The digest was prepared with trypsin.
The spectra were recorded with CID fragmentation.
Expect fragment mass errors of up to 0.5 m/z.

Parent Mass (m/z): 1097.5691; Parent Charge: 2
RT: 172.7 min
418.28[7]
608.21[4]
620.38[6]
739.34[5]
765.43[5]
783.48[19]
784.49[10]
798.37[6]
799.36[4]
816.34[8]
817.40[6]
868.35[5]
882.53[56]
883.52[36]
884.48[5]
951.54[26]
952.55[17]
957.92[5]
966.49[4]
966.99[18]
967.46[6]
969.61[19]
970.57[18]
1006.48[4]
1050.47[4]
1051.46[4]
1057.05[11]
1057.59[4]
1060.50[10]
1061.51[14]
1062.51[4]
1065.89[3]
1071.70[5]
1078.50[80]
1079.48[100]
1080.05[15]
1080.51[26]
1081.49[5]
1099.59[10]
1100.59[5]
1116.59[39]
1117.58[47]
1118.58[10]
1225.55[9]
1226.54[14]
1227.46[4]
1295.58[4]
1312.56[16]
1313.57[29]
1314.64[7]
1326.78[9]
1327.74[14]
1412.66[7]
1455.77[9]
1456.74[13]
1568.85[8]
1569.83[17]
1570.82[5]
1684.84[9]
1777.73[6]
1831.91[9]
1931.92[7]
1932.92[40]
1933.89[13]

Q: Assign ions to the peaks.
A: b1 at 418.28, y5-H2O at 608.21, b3 at 620.38, y6 at 739.34, b4-H2O at 765.43, b4 at 783.48, b4 iso1 at 784.49, y7 at 868.35, b5 at 882.53, b5 iso1 at 883.52, b6-H2O at 951.54, b6-H2O iso1 at 952.55, b6 at 969.61, y9-H2O at 1060.50, y9 at 1078.50, b7-NH3 at 1099.59, b7-NH3 iso1 at 1100.59, b7 at 1116.59, y10 at 1225.55, y11 at 1312.56, b9 at 1326.78, b10 at 1455.77, b11 at 1568.85, b14 at 1931.92

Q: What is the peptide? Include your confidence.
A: (tmtpro)-ITTYVSFPLELDM(ox)TPF
Match confidence: 99%

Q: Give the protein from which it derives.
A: Ubiquitin carboxyl-terminal hydrolase 22 (USP22, Q9UPT9), residues 422 to 437.

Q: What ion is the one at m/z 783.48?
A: The m/z 783.48 peak is b4, meaning the first 4 residues (ITTY), charge 1+.

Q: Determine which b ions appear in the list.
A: b1, b3, b4, b5, b6, b7, b9, b10, b11 and b14.

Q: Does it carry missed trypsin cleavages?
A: Missed sites: 0.